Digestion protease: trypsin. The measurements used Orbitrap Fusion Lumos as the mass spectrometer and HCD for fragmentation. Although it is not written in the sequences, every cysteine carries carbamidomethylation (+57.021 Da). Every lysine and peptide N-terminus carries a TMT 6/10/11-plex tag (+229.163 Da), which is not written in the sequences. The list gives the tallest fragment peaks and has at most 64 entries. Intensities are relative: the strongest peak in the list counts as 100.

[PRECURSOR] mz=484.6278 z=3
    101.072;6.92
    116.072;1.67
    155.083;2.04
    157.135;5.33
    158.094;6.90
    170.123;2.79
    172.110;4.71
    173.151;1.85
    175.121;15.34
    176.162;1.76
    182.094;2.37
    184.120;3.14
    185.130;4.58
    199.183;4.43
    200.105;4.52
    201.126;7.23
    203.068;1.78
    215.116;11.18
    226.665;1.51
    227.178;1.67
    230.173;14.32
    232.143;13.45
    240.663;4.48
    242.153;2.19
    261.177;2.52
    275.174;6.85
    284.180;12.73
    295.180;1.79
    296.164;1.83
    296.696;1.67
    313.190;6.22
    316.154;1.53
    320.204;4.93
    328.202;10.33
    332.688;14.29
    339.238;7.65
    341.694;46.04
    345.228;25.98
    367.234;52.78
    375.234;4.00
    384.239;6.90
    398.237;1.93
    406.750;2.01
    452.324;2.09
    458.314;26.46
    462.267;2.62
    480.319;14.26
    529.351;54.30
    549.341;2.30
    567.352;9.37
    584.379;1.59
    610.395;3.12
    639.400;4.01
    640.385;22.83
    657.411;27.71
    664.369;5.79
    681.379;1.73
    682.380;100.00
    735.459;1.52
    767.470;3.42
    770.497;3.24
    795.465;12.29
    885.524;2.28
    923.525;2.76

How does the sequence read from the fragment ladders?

The 3+ precursor ion, m/z 484.6278, has neutral mass 1450.862 Da.

y series, C-terminal residue first, counted from water plus a proton (19.018):
y1 175.121: +156.103 = R
y2 232.143: +57.022 = G
y3 345.228: +113.085 = L/I
y4 458.314: +113.086 = L/I
y5 529.351: +71.037 = A
y6 657.411: +128.060 = Q
y7 770.497: +113.086 = L/I
y8 885.524: +115.027 = D
Interval from the last y ion to the full peptide (MH+): 566.34 = a gap of unknown composition

The b ladder begins at 1.007 (a proton) and is read from the N-terminus:
b1 367.234: +366.227 = H with the terminal +229.16
b2 480.319: +113.085 = L/I
b3 567.352: +87.033 = S
b4 682.380: +115.028 = D
b5 795.465: +113.085 = L/I
b6 923.525: +128.060 = Q

We match the spectrum to HLSDIQAIIGR, calculated mass 1450.846 Da. Telling L from I takes more than these masses.

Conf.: near certain
Peak assignments: 101.072: Q immonium, 157.135: internal-AI-CO, 158.094: y1-NH3, 172.110: internal-QA-CO, 175.121: y1, 184.120: b1++, 185.130: internal-AI, 199.183: internal-II-CO, 200.105: internal-QA, 201.126: internal-LS, 203.068: internal-SD, 215.116: y2-NH3, 227.178: internal-II, 230.173: whole tag, 232.143: y2, 240.663: b2++, 242.153: internal-IQ, 275.174: b3-H2O++, 284.180: b3++, 313.190: internal-IQA, 316.154: internal-LSD, 328.202: y3-NH3, 332.688: b4-H2O++, 339.238: a1, 341.694: b4++, 345.228: y3, 367.234: b1, 398.237: b5++, 452.324: a2, 458.314: y4, 462.267: b6++, 480.319: b2, 529.351: y5, 549.341: b3-H2O, 567.352: b3, 640.385: y6-NH3, 657.411: y6, 664.369: b4-H2O, 682.380: b4, 767.470: a5, 770.497: y7, 795.465: b5, 885.524: y8, 923.525: b6